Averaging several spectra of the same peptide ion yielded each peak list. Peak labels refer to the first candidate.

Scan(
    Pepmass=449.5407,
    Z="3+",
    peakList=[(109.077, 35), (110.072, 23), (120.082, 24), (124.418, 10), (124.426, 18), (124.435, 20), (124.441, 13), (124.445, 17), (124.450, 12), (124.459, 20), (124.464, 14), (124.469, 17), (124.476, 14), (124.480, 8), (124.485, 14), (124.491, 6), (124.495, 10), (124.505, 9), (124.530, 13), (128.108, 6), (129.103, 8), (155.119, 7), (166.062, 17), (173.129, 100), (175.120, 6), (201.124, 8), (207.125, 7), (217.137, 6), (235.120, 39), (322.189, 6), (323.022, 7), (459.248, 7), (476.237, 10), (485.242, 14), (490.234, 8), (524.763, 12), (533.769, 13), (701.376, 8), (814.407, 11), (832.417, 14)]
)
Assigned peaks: {"110.072": "Imm-H", "120.082": "Imm-F", "175.120": "y1+", "322.189": "y2+", "459.248": "y3+", "476.237": "y7-H2O++", "485.242": "y7++", "524.763": "y8-H2O++", "533.769": "y8++", "701.376": "y5+", "814.407": "y6-H2O+", "832.417": "y6+"}
Top hit: S[Phospho]IPHMLEHFR [99%]
Molecular formula: C57H88N17O17PS | Source protein: Phosphate acetyltransferase (pta, P0A9M8) | Protein positions: 263-272 | Residues whose order the peaks leave open: S1-I2, L6-E7

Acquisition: Source organism: Escherichia coli. Fragmentation type: HCD.